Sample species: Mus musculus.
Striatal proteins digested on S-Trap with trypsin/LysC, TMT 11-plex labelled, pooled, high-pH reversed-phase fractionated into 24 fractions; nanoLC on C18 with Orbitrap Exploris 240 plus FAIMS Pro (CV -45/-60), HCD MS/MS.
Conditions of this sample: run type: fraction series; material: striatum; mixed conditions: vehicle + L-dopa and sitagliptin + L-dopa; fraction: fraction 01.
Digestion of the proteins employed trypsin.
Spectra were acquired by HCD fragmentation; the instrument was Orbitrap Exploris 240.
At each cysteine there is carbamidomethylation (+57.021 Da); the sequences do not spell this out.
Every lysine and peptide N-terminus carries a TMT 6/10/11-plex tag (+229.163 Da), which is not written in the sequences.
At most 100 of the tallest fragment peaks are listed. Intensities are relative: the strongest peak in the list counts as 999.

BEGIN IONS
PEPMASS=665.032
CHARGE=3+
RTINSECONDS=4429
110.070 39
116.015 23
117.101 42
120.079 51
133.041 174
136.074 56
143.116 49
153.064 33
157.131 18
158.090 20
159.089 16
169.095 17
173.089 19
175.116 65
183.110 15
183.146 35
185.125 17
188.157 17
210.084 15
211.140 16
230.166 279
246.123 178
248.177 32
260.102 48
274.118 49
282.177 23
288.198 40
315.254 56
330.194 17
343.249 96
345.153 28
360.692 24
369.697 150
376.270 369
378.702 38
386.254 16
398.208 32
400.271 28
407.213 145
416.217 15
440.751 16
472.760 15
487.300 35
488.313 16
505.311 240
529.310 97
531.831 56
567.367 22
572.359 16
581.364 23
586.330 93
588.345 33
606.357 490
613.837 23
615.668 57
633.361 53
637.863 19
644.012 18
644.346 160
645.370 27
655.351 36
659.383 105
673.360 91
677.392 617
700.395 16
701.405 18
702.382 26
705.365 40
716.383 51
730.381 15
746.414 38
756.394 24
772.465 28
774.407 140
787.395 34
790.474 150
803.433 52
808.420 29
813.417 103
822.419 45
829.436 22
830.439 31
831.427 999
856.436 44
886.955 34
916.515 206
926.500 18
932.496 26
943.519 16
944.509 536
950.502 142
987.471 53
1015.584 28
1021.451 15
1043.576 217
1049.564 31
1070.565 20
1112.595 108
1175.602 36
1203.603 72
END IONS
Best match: IGEGSTGIVCIATEK
Match confidence: very strong
Theoretical neutral mass: 1992.0967 Da; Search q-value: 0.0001; Source protein: Serine/threonine-protein kinase PAK 5 (Pak5, Q8C015); Taxon: Mus musculus; Measured neutral mass: 1992.074 Da
Peak annotations:
Imm-C(cam)	133.041
int. IA-28	157.131
int. AT	173.089
int. IA	185.125
cleaved tag	230.166
int. CI-28	246.123
int. VC	260.102
int. CI	274.118
a1	315.254
y4-18(2+)	330.194
b1	343.249
int. CIA	345.153
y1	376.270
b2	400.271
y2-18	487.300
y2	505.311
b3	529.310
b4	586.330
y3-18	588.345
y3	606.357
a5	645.370
b5-18	655.351
y4-18	659.383
b5	673.360
y4	677.392
a6	746.414
b6-18	756.394
y5-18	772.465
b6	774.407
y5	790.474
a7	803.433
b7-18	813.417
b7	831.427
a8	916.515
b8-18	926.500
y6-18	932.496
b8	944.509
y6	950.502
a9	1015.584
b9	1043.576
y7	1049.564
a10	1175.602
b10	1203.603